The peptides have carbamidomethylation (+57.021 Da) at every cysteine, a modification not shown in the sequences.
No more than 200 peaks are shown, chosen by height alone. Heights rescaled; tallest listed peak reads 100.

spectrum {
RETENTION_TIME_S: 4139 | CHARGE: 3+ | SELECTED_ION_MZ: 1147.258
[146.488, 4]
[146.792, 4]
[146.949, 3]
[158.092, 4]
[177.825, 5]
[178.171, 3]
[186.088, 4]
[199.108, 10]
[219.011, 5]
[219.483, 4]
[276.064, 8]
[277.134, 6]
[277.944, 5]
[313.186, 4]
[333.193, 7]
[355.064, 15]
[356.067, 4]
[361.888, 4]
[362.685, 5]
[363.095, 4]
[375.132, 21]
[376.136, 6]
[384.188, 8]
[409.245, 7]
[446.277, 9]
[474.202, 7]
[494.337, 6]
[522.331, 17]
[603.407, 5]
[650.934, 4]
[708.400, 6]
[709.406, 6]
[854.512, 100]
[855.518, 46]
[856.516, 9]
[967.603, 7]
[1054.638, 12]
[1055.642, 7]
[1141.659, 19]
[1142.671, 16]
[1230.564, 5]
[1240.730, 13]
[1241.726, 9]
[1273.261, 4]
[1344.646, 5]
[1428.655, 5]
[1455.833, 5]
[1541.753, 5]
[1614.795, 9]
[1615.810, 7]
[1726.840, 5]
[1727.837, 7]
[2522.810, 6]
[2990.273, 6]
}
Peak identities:
333.193 → y2
446.277 → y3
854.512 → y7
967.603 → y8
1054.638 → y9
1141.659 → y10
1240.730 → y11
186.088 → b2
384.188 → b4
1726.840 → b16
158.092 → a2
199.108 → int. PT
276.064 → int. CD
375.132 → int. VCD
409.245 → int. LPPT
474.202 → int. VCDV
522.331 → int. PPTII
376.136 → int. VCD iso1
855.518 → y7 iso1
856.516 → y7 iso2
1055.642 → y9 iso1
1142.671 → y10 iso1
1241.726 → y11 iso1
1727.837 → b16 iso1
Best hit: NAPTPQEFKEGEDAVIVCDVVSSLPPTIIWK
Probability correct: 90%
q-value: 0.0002
Stretches of unproven order: N1-A2, P3-T4, P5-I16, V17-V20, P25-I28, W30-K31

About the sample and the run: Sampled organism(s): Mus musculus. Digestion was done with trypsin. Which instrument and fragmentation? Q Exactive and HCD.